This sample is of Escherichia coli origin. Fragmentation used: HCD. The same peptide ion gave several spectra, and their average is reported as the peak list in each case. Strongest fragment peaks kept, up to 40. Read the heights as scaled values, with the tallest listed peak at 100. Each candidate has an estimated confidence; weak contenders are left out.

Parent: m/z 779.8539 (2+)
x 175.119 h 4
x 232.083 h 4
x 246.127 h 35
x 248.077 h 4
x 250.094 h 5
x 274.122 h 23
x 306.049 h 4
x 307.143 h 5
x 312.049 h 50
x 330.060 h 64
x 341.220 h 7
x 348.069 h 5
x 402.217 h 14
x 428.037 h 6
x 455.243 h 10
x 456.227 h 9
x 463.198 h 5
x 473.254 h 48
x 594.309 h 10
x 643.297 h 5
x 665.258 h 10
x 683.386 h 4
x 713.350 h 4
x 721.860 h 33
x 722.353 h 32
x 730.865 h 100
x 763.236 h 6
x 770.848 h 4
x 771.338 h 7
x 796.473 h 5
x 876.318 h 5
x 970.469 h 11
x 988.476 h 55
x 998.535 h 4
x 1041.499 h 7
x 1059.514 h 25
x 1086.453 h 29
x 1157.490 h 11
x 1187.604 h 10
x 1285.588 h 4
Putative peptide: C[Carbamidomethyl]LKAPILSDSS[Phospho]C[Carbamidomethyl]K
Conf.: 0.50
Alternatives: C[Carbamidomethyl]LKAPILSDS[Phospho]SC[Carbamidomethyl]K [0.50]
Ions assigned (top candidate): 246.127 a2 | 274.122 b2 | 307.143 y2 | 402.217 b3 | 455.243 b4-H2O | 456.227 b4-NH3 | 463.198 y4-H3PO4 | 473.254 b4 | 594.309 y11-H3PO4++ | 643.297 y11++ | 665.258 y6-H3PO4 | 683.386 b6 | 730.865 prec-H3PO4++ | 763.236 y6 | 770.848 prec-H2O++ | 771.338 prec-NH3++ | 796.473 b7 | 876.318 y7 | 988.476 y9-H3PO4 | 998.535 b9 | 1059.514 y10-H3PO4 | 1086.453 y9 | 1157.490 y10 | 1187.604 y11-H3PO4 | 1285.588 y11